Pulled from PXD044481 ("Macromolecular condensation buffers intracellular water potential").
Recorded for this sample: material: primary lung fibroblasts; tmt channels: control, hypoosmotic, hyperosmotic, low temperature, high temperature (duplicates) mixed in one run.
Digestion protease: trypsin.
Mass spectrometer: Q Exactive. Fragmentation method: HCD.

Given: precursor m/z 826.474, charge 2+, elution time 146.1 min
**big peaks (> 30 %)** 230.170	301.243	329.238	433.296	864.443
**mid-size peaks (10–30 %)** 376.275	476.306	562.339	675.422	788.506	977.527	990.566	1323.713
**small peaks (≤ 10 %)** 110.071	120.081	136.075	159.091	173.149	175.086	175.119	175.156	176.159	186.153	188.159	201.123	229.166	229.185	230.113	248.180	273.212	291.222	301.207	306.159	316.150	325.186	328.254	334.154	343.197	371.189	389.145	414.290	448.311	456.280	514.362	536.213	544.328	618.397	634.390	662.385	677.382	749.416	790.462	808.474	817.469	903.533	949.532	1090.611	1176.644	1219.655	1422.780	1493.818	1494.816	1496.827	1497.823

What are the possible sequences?
[TMT6plex]-VFWSDLLEGK[TMT6plex]
Confidence: 0.99

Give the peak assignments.
m/z 120.081: imm F
m/z 159.091: imm W
m/z 230.170: cleaved tag
m/z 301.243: a(1)
m/z 306.159: internal FW-CO
m/z 316.150: internal SDL
m/z 329.238: b(1)
m/z 334.154: internal FW
m/z 376.275: y(1)
m/z 389.145: internal WSD
m/z 433.296: y(2)
m/z 448.311: a(2)
m/z 476.306: b(2)
m/z 536.213: internal FWSD
m/z 544.328: y(3)-H2O
m/z 562.339: y(3)
m/z 634.390: a(3)
m/z 662.385: b(3)
m/z 675.422: y(4)
m/z 749.416: b(4)
m/z 788.506: y(5)
m/z 817.469: precursor-H2O++
m/z 864.443: b(5)
m/z 903.533: y(6)
m/z 949.532: a(6)
m/z 977.527: b(6)
m/z 990.566: y(7)
m/z 1090.611: b(7)
m/z 1176.644: y(8)
m/z 1219.655: b(8)
m/z 1323.713: y(9)